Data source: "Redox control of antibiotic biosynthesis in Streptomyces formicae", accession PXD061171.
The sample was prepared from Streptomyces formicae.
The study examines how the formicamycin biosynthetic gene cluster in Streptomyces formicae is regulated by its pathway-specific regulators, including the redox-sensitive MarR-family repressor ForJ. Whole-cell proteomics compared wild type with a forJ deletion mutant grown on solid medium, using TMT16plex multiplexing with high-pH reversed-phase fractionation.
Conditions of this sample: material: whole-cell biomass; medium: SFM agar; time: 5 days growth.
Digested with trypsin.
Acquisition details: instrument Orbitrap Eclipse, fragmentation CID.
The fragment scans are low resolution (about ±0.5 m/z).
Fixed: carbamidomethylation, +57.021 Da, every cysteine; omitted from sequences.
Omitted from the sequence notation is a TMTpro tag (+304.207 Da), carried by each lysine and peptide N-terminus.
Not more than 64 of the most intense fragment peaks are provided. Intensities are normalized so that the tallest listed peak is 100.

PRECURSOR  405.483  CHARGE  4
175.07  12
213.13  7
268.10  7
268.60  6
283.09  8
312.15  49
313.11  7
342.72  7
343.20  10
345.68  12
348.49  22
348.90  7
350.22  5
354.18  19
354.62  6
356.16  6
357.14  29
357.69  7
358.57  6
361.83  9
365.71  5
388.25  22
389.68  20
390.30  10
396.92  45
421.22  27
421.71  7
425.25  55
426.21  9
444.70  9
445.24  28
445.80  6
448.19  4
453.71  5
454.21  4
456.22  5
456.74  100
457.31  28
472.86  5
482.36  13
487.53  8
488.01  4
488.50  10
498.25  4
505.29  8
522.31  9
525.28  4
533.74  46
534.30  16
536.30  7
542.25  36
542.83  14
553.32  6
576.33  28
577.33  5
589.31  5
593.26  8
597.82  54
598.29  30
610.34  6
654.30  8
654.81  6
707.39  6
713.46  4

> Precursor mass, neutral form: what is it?
1617.903 Da, found by subtracting 1.00728 from the m/z and multiplying the difference by 4.

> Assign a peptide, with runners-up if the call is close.
LSAHQAPGQLHR
Conf.: 99%
Next best: n/a

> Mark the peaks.
y1 at 175.07; y2 at 312.15; y6++ at 354.18; b4++ at 357.14; y7++ at 389.68; b5++ at 421.22; y3 at 425.25; y3 iso1 at 426.21; y8++ at 453.71; b6++ at 456.74; b11+++ at 482.36; y9++ at 522.31; b8++ at 533.74; y4 at 553.32; b3 at 576.33; b3 iso1 at 577.33; b9++ at 597.82; y5 at 610.34; b10++ at 654.30; y6 at 707.39; b4 at 713.46

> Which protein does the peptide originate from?
Isopentenyl-diphosphate Delta-isomerase (idi, A0A291QK94), residues 38 to 49.

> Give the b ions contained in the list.
b3, b4, b5, b6, b8, b9, b10 and b11.

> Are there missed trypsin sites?
Count: 0.